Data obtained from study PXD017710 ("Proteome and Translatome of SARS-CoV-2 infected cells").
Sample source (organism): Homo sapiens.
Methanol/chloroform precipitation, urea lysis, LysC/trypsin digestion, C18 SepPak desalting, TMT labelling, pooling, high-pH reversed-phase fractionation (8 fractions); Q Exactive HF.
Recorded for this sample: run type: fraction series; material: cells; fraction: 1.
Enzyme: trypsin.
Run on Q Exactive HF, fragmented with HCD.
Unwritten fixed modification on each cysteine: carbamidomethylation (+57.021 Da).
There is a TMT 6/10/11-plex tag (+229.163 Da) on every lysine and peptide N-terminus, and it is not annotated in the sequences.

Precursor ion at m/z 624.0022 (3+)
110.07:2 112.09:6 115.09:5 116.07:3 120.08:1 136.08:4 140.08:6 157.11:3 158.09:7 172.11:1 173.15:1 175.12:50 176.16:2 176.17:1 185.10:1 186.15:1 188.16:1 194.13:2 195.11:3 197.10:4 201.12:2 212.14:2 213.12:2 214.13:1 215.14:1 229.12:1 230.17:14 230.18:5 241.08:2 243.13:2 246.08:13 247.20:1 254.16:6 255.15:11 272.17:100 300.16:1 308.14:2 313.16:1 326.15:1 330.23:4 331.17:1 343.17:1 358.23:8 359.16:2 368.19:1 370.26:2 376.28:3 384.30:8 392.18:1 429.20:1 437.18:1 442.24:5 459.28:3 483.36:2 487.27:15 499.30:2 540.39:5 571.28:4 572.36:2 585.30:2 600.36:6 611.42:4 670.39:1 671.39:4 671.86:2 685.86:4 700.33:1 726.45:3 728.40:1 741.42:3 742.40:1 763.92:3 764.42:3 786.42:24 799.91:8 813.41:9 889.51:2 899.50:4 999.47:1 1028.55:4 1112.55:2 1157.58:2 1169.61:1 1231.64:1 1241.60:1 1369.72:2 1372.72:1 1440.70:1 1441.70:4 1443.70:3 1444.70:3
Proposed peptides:
- QEIADIEEGRIDPR [99%]
Modified residues: only the fixed ones
Molecular formula: C76[13C]4H133N22[15N]O28
Theoretical neutral mass: 1868.9795 Da
Precursor mass error: +2.8 ppm
Explained intensity: 66%
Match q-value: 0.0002
Source protein: Glycine dehydrogenase (decarboxylating), mitochondrial (GLDC, P23378)
Residues: 928-941
Species: Homo sapiens
Neutral mass: 1868.985 Da
Order taken from the database: G9-R10
Labelled peaks: immonium R-NH3 112.09, y1-H2O 157.11, y1-NH3 158.09, y1 175.12, int. DI-CO 201.12, int. GR 214.13, int. EI-CO 215.14, int. DI 229.12, cleaved tag 230.17, int. EI 243.13, y2-H2O 254.16, y2-NH3 255.15, y2 272.17, int. IAD 300.16, a1 330.23, int. EGR 343.17, b1 358.23, int. EIAD 429.20, int. GRID 442.24, a2 459.28, b2 487.27, a3 572.36, b3 600.36, b4 671.39, b10(2+) 685.86, b11(2+) 742.40, b5 786.42, b12(2+) 799.91, b6 899.50, b7 1028.55, b8 1157.58